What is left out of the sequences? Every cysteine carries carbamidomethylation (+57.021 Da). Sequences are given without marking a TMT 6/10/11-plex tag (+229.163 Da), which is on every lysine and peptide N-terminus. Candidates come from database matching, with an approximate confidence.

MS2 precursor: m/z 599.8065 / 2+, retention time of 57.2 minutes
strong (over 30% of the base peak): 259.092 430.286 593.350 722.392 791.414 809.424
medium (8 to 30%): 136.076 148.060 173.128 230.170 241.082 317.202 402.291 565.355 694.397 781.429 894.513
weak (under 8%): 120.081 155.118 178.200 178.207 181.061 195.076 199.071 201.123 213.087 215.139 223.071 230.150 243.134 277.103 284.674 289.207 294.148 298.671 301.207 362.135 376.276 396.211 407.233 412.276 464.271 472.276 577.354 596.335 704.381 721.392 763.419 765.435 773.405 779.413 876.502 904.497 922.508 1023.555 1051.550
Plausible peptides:
  SLYESIEE: 99%
Molecular formula: C50[13C]4H84N9[15N]O20 | Calculated monoisotopic mass: 1197.5968 Da | Mass error: +1.4 ppm | Protein: Long-chain-fatty-acid--CoA ligase 5 (Acsl5, Q8JZR0) | Precursor neutral mass: 1197.598 Da | Order taken from the database: none
Assignments:
136.076 Y immonium
148.060 y1
173.128 internal SI-CO
201.123 internal SI
215.139 internal IE-CO
230.170 intact tag
243.134 internal IE
259.092 y2-H2O
277.103 y2
289.207 a1
317.202 b1
402.291 a2
412.276 b2-H2O
430.286 b2
565.355 a3
593.350 b3
694.397 a4
704.381 b4-H2O
722.392 b4
781.429 a5
791.414 b5-H2O
809.424 b5
894.513 a6
904.497 b6-H2O
922.508 b6
1023.555 a7
1051.550 b7

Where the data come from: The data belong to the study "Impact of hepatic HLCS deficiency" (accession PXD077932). The sample was sourced from Mus musculus. The sample: run type: fraction series; material: liver; genotype: Hlcs floxed; time: 24 h fasted; tmt mix: eGFP-injected control and iCre-injected Hlcs liver knockout; fraction: 11. The proteins were cleaved with trypsin. Fragment spectra were generated by HCD and measured on Orbitrap Fusion Lumos.